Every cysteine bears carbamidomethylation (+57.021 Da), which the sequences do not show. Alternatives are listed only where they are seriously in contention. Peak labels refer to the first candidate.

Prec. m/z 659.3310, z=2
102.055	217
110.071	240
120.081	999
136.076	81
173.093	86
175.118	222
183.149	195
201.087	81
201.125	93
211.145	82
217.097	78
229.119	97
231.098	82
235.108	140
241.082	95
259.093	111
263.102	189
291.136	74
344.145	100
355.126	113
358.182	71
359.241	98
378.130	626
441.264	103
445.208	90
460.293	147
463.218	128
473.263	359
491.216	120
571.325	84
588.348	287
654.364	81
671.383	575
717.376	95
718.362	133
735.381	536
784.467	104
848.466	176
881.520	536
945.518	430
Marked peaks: 671.383: y6-CH4SO; 881.520: y8-CH4SO; 735.381: y6; 945.518: y8; 473.263: y8++; 588.348: y5; 175.118: y1; 102.055: a1; 848.466: y7; 460.293: y4; 718.362: y6-NH3; 355.126: b3-H2O; 259.093: b2; 784.467: y7-CH4SO; 441.264: y8-CH4SO++; 359.241: y3; 241.082: b2-H2O; 717.376: y6-H2O; 571.325: y5-NH3; 231.098: a2; 358.182: internal-PIM(+15.99)
Best hit: EENPIM(+15.99)QTALR - 0.90
Chemical formula: C54H92N16O20S
Precursor mass error: +6.1 ppm
Intensity explained: 56%
Backbone bonds with an ion: 8 of 10
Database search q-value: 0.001
Protein: Cytochrome b-c1 complex subunit 7, mitochondrial (QCR7, P00128)
Observed mass: 1316.647 Da
Order taken from the database: A9-L10

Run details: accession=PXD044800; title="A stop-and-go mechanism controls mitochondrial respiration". Sampled organism(s): Saccharomyces cerevisiae. Digestion: trypsin. Spectra were acquired on Orbitrap Exploris 480.